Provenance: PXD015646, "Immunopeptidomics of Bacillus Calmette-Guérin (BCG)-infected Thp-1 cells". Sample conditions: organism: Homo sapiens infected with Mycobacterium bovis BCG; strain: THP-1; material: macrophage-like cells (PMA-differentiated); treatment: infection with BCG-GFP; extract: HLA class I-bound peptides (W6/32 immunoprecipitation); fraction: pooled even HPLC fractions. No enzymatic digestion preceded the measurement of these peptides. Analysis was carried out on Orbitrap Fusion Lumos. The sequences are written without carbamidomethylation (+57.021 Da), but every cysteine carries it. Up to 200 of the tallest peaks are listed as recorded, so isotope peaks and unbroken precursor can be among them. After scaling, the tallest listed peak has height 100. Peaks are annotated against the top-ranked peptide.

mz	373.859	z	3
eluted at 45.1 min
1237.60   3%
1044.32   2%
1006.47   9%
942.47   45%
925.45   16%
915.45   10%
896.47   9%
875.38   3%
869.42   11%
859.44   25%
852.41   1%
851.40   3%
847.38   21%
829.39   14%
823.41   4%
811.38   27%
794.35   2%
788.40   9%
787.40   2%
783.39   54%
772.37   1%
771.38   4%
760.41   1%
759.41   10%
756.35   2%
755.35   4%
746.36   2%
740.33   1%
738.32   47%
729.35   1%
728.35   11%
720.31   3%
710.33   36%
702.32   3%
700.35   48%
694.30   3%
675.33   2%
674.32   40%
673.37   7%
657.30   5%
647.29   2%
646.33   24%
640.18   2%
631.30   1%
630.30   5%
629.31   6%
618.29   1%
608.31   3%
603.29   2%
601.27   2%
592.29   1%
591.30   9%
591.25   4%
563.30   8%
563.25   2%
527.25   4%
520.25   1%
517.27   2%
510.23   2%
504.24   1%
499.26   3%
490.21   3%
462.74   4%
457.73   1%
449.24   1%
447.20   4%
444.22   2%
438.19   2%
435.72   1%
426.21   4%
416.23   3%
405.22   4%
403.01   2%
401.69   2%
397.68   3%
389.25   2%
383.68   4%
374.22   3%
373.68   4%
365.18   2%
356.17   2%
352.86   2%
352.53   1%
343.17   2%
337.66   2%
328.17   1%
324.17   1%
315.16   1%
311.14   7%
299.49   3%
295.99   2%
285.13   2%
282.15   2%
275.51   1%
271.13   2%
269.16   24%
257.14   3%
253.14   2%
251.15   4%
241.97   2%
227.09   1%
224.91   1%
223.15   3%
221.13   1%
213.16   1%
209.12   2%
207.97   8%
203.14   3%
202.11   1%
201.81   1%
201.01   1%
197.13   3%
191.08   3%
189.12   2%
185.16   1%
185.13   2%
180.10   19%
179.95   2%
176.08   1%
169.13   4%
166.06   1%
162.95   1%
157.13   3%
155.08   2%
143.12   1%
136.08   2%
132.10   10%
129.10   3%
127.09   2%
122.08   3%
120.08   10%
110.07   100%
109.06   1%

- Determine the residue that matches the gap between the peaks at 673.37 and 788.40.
  A gap of 115.03 fits aspartate (D), residue mass 115.03.

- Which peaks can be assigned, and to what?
  110.07 [Imm-H], 942.47 [y8-64], 859.44 [y7], 269.16 [y2], 120.08 [Imm-F], 132.10 [y1], 1006.47 [y8], 788.40 [y6], 673.37 [y5], 251.15 [y2-18], 771.38 [y6-17], 426.21 [b7^2], 405.22 [int. RTF], 823.41 [a7], 851.40 [b7], 416.23 [y3], 499.26 [y4-18], 490.21 [int. M(+15.99)ADR], 197.13 [b2-64], 444.22 [int. ADRT], 787.40 [b7-64], 517.27 [y4], 603.29 [b5], 343.17 [int. ADR], 520.25 [int. DRTF], 852.41 [b7 13C], 352.53 [prec-64^3], 772.37 [y6-17 13C]

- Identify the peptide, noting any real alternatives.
  IM(+15.99)ADRTFHL
Estimated confidence: 99%

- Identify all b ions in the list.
  b5 and b7.

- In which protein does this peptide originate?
  Unconventional myosin-X (MYO10, Q9HD67, Homo sapiens), residues 1282 to 1290.

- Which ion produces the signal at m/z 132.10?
  m/z 132.10 = y1; the last residue (L), charge 1+.